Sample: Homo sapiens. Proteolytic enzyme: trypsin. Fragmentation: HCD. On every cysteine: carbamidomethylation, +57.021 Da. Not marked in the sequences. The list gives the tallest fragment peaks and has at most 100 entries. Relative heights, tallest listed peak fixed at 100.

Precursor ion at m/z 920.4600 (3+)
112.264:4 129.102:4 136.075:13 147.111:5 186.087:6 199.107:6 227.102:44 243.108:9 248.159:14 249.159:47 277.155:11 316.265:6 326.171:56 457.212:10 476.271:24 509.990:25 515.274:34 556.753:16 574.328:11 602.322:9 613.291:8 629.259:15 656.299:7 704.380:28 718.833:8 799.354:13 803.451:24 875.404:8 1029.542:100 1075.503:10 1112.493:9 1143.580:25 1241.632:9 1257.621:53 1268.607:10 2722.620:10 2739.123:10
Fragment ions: y_1-H2O = 129.10, imm(Y) = 136.08, y_1 = 147.11, internal-AN = 186.09, internal-PE-CO = 199.11, internal-PE = 227.10, internal-NQ = 243.11, y_2 = 248.16, a_2 = 249.16, b_2 = 277.16, internal-PEV = 326.17, internal-PEVM = 457.21, y_4 = 476.27, y_9^2 = 515.27, b_5 = 602.32, internal-PEVMGD = 629.26, y_6 = 704.38, y_7 = 803.45, y_9 = 1029.54, b_10 = 1075.50, y_10 = 1143.58, y_23^2 = 1241.63, y_11 = 1257.62
Hits: {"YLPEVMGDGLANQINNPEVEVDITK at M+1": "very likely, 90%"}
Modified residues: none; Explained intensity: 79%; Taxon: Homo sapiens; Neutral mass: 2758.358 Da (M+1 peak); Stretches of unproven order: Y1-L2, P3-V5, M6-L10, A11-I14, P17-E18, E20-V21, D22-I23